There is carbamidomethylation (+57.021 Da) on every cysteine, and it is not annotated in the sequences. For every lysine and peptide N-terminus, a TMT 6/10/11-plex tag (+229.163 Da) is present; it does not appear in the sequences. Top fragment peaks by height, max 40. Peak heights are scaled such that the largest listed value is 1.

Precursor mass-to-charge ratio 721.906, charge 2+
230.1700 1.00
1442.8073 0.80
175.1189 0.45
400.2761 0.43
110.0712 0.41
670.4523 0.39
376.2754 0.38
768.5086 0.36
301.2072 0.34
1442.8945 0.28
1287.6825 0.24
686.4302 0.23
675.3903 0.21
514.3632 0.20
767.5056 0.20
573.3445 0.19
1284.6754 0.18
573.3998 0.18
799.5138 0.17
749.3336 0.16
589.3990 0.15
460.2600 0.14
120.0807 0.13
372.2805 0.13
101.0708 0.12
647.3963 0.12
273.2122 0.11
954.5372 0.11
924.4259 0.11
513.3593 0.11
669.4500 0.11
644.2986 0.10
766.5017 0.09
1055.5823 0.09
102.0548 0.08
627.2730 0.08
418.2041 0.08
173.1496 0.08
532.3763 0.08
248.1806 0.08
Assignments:
y1 +R: 175.1189
y3 +QD: 418.2041
y5 +PE: 644.2986
b2 +TE: 460.2600
b3 +L: 573.3445
b4 +I: 686.4302
b5 +L: 799.5138
y5-NH3: 627.2730
parent: 1442.8073
immonium Q: 101.0708
immonium E: 102.0548
intact tag: 230.1700
Candidate sequences:
1. TELILPEQDR - 99%
Mods: only the fixed ones | Elemental formula: C60[13C]4H108N15[15N]O21 | Monoisotopic mass: 1441.7979 Da | Matched intensity: 39% | Bond coverage: 6 of 9 | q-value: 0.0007 | Order not fixed by the main ion series: T1-E2, P6-E7, Q8-D9

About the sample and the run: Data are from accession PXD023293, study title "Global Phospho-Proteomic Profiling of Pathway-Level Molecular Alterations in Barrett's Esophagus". This one is from Homo sapiens. Sample conditions: material: esophageal biopsy; multiplexed: Barrett's esophagus, paired adjacent normal and non-Barrett's control biopsies. Peptides were generated by digestion with trypsin. Instrument of acquisition: Q Exactive HF-X. Fragment peaks have been charge-reduced to 1+ wherever their charge could be determined.